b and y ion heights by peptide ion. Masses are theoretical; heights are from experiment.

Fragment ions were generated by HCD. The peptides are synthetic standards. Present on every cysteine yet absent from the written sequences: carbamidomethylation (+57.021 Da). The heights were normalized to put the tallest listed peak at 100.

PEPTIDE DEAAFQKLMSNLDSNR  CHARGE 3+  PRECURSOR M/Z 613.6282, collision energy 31
175.119:5 y1
245.077:100 b2
289.162:3 y2
302.656:2 y5^2
316.114:54 b3
359.678:1 y6^2
376.194:30 y3
387.151:18 b4
395.690:2 b7^2
403.194:1 y7^2
452.232:1 b8^2
468.714:1 y8^2
491.221:45 y4
534.219:4 b5
589.303:21 y10^2
604.305:19 y5
653.333:11 y11^2
662.278:4 b6
674.832:1 b12^2
718.348:19 y6
726.867:30 y12^2
732.345:1 b13^2
762.385:29 y13^2
797.904:36 y14^2
805.380:34 y7
903.457:9 b8
936.420:26 y8
1034.498:3 b9
1049.504:21 y9
1177.599:7 y10
1235.573:1 b11
1305.658:1 y11

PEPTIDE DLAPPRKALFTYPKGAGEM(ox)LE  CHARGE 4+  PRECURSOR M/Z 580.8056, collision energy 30
148.060:100 y1
229.118:54 b2
261.145:45 y2
300.155:18 b3
595.333:8 b17^3
605.851:4 b11^2
638.348:59 b18^3
687.359:68 b19^3
725.054:7 b20^3
799.956:3 b14^2
957.018:10 b18^2
1030.535:11 b19^2

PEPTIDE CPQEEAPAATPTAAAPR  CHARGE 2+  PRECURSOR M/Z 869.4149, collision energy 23
258.091:2 b2
272.172:9 y2
343.209:7 y3
386.149:7 b3
414.246:4 y4
485.283:1 y5
512.283:2 y11^2
515.192:15 b4
644.234:21 b5
683.383:25 y7
715.272:72 b6
740.873:16 y15^2
784.431:18 y8
789.400:6 y16^2
812.324:2 b7
855.468:8 y9
883.361:5 b8
926.505:3 y10
954.399:10 b9
1023.558:100 y11
1055.446:12 b10
1094.595:25 y12
1223.638:12 y13
1324.584:1 b13
1352.680:7 y14
1395.621:3 b14
1466.658:3 b15
1480.739:1 y15

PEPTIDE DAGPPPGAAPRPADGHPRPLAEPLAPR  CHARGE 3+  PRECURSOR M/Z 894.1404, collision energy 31
175.119:5 y1
187.071:3 b2
244.093:3 b3
272.172:4 y2
341.146:5 b4
343.209:1 y3
438.198:2 b5
553.346:22 y5
608.862:10 y11^2
677.391:1 y12^2
705.902:100 y13^2
734.347:1 b9
847.460:4 y16^2
859.430:8 b18^2
963.562:12 y9
1064.538:13 b22^2
1155.591:5 b13
1169.606:3 b24^2
1205.125:6 b25^2
1253.651:2 b26^2
1270.617:30 b14
1464.698:2 b16

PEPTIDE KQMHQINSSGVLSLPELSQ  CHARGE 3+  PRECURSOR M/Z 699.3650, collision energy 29
147.076:100 y1
234.108:45 y2
327.163:4 b5^2
347.193:5 y3
556.269:13 b10^2
573.288:21 y5
605.803:18 b11^2
662.346:14 b12^2
686.372:4 y6
705.862:21 b13^2
762.404:20 b14^2
766.403:7 b6
810.930:4 b15^2
875.451:14 b16^2
931.993:6 b17^2
975.509:11 b18^2
984.496:5 y18^2

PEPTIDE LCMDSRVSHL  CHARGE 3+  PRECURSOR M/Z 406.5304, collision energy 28
132.102:20 y1
228.134:4 y4^2
269.161:35 y2
274.122:30 b2
349.701:86 y6^2
356.193:12 y3
455.261:6 y4
472.735:73 y8^2
543.745:13 b9^2
552.750:100 y9^2
698.394:29 y6
813.421:62 y7
944.462:10 y8
949.423:4 b8

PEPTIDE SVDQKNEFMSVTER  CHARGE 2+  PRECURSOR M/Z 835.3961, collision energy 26
175.119:19 y1
187.108:15 b2
302.135:15 b3
304.162:4 y2
405.209:18 y3
430.193:18 b4
504.278:6 y4
558.288:6 b5
591.310:25 y5
620.803:29 y10^2
684.832:46 y11^2
722.350:27 y6
742.346:58 y12^2
869.419:33 y7
948.442:5 b8
998.461:32 y8
1112.504:100 y9
1240.599:27 y10

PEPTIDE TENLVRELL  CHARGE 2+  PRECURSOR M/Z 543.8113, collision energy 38
132.102:10 y1
231.098:42 b2
245.186:3 y2
345.140:15 b3
458.225:3 b4
530.330:23 y4
629.398:45 y5
713.394:6 b6
742.482:29 y6
842.437:14 b7
856.525:100 y7
955.521:2 b8
985.568:8 y8

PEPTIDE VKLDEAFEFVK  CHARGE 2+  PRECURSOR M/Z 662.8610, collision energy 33
147.113:33 y1
228.171:57 b2
246.181:20 y2
341.255:24 b3
393.250:34 y3
456.282:7 b4
466.740:1 b8^2
522.292:18 y4
549.279:1 y9^2
585.324:3 b5
613.327:66 y10^2
656.361:3 b6
669.361:16 y5
740.398:17 y6
803.430:3 b7
869.440:20 y7
932.472:9 b8
984.467:53 y8
1079.541:12 b9
1097.551:100 y9
1178.609:2 b10
1225.646:3 y10

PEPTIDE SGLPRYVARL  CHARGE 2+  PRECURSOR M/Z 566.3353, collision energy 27
132.102:20 y1
258.145:17 b3
288.203:5 y2
359.240:5 y3
437.767:18 y7^2
458.309:6 y4
500.788:100 b9^2
511.299:8 b5
522.819:6 y9^2
621.372:17 y5
773.430:15 b7
844.468:24 b8

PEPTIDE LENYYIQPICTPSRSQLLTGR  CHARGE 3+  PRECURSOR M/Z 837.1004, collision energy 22
243.134:17 b2
333.188:1 y3
357.177:20 b3
520.240:15 b4
557.820:4 y10^2
608.344:4 y11^2
683.304:15 b5
688.359:7 y12^2
744.901:2 y13^2
793.428:100 y14^2
796.388:11 b6
857.457:78 y15^2
913.999:66 y16^2
924.446:8 b7
995.531:52 y17^2
1077.062:15 y18^2
1134.084:18 y19^2
1134.583:23 b9
1198.605:1 y20^2

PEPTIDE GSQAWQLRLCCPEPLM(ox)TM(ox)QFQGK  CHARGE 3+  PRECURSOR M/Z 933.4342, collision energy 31
145.061:7 b2
147.113:7 y1
204.134:56 y2
273.119:54 b3
332.193:28 y3
344.156:66 b4
479.261:36 y4
530.236:26 b5
606.791:100 y10^2
658.294:17 b6
719.839:20 y12^2
754.355:22 y6
771.378:13 b7
855.403:33 y7
927.480:42 b8
1002.438:43 y8
1040.564:42 b9
1115.522:12 y9
1200.594:47 b10
1212.575:92 y10
1360.625:43 b11
1438.671:13 y12
1586.720:44 b13